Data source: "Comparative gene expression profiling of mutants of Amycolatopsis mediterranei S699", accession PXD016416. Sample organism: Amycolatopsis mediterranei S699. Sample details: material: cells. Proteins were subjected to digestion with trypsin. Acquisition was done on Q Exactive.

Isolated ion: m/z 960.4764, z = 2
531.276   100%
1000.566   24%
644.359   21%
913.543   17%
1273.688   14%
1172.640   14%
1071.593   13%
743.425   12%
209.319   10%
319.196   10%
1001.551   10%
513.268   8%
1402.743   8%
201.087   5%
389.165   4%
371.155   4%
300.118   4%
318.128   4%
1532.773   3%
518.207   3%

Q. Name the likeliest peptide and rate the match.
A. TSEAEETTASGLVIPDTAK (confidence 99%)

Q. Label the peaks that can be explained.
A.
201.09: internal EA
300.12: b3-H2O
318.13: b3
319.20: y3
371.16: b4-H2O
389.17: b4
513.27: y5-H2O
518.21: b5
531.28: y5
644.36: y6
743.43: y7
913.54: y9
1000.57: y10
1071.59: y11
1172.64: y12
1273.69: y13
1402.74: y14